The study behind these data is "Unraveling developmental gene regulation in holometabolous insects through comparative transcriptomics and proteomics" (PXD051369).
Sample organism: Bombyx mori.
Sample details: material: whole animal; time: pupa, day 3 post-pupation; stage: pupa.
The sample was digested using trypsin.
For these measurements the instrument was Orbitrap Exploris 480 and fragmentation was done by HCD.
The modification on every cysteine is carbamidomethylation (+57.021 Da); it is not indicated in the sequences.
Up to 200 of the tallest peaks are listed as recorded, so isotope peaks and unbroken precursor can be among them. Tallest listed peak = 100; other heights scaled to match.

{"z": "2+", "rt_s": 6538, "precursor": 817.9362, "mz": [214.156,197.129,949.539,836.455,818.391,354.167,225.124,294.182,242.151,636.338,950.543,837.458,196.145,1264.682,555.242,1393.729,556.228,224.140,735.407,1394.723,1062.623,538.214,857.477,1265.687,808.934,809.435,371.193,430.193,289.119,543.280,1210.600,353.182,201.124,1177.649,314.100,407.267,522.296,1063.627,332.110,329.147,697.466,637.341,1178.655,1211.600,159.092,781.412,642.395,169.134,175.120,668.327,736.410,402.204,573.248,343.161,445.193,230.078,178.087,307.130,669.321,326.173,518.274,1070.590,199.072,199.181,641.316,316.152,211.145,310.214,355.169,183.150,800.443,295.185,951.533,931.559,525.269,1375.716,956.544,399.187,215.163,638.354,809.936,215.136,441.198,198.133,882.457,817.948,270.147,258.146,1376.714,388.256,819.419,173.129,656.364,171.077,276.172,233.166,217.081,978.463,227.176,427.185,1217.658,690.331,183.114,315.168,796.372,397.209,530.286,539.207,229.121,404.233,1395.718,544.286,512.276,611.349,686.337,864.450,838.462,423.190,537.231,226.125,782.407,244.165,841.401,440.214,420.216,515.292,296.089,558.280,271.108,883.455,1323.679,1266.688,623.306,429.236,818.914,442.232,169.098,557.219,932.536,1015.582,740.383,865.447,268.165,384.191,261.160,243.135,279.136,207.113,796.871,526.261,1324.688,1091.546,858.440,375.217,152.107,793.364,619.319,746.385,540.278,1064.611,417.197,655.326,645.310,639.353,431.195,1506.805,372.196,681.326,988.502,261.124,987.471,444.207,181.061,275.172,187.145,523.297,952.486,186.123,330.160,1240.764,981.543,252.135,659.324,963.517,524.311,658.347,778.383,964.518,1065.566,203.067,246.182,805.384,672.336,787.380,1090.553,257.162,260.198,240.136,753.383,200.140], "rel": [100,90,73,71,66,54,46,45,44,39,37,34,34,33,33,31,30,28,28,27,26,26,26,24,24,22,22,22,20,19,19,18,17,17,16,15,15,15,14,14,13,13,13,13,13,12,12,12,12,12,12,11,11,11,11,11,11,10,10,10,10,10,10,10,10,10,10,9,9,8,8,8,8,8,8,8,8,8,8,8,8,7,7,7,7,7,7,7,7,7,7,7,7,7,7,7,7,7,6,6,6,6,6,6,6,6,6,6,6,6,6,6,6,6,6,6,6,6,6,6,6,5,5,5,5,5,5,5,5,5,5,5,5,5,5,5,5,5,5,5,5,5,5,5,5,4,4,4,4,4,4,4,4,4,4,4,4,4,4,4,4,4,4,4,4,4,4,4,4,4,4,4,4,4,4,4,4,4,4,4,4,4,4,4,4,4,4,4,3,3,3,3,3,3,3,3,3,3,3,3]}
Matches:
  QLESDILTVNDIFK (0.99)
Modified residues: none | Theoretical neutral mass: 1633.8563 Da | Precursor error: +0.9 ppm | Protein match: t-SNARE coiled-coil homology domain-containing protein (A0A8R2AJB6) | Residues: 180-193 | Species: Bombyx mori | Precursor neutral mass: 1633.858 Da | Order taken from the database: F13-K14
Fragment matches: 173.129 (int(TV-CO)), 183.114 (int(TV-H2O)), 199.072 (int(ES-H2O)), 199.181 (int(IL-CO)), 201.124 (int(TV)), 203.067 (int(SD)), 214.156 (a2), 217.081 (int(ES)), 224.140 (b2-H2O), 225.124 (b2-NH3), 226.125 (b2-NH3+i), 227.176 (int(IL)), 229.121 (int(DI)), 230.078 (int(ND)), 233.166 (int(IF-CO)), 242.151 (b2), 243.135 (int(LE)), 261.160 (int(IF)), 276.172 (y2-H2O), 294.182 (y2), 295.185 (y2+i), 314.100 (int(ESD-H2O)), 315.168 (int(TVN)), 316.152 (int(SDI)), 329.147 (int(VND)), 332.110 (int(ESD)), 343.161 (int(NDI)), 353.182 (b3-H2O), 354.167 (b3-NH3), 355.169 (b3-NH3+i), 371.193 (b3), 372.196 (b3+i), 407.267 (y3), 429.236 (int(SDIL)), 430.193 (int(TVND)), 431.195 (int(TVND)+i), 440.214 (b4-H2O), 441.198 (b4-NH3), 442.232 (int(VNDI)), 445.193 (int(LESD)), 522.296 (y4), 523.297 (y4+i), 555.242 (b5-H2O), 556.228 (b5-NH3), 573.248 (b5), 636.338 (y5), 637.341 (y5+i), 658.347 (a6), 668.327 (b6-H2O), 686.337 (b6), 735.407 (y6), 736.410 (y6+i), 781.412 (b7-H2O), 808.934 (precursor-H2O^2), 809.435 (precursor-H2O^2+i), 809.936 (precursor-H2O^2+2i), 836.455 (y7), 837.458 (y7+i), 838.462 (y7+2i), 882.457 (b8-H2O), 883.455 (b8-H2O+i), 949.539 (y8), 950.543 (y8+i), 1062.623 (y9), 1063.627 (y9+i), 1177.649 (y10), 1178.655 (y10+i), 1210.600 (b11-H2O), 1211.600 (b11-H2O+i), 1264.682 (y11), 1265.687 (y11+i), 1266.688 (y11+2i), 1323.679 (b12-H2O), 1324.688 (b12-H2O+i), 1375.716 (y12-H2O), 1376.714 (y12-H2O+i), 1393.729 (y12), 1394.723 (y12+i), 1395.718 (y12+2i), 1506.805 (y13)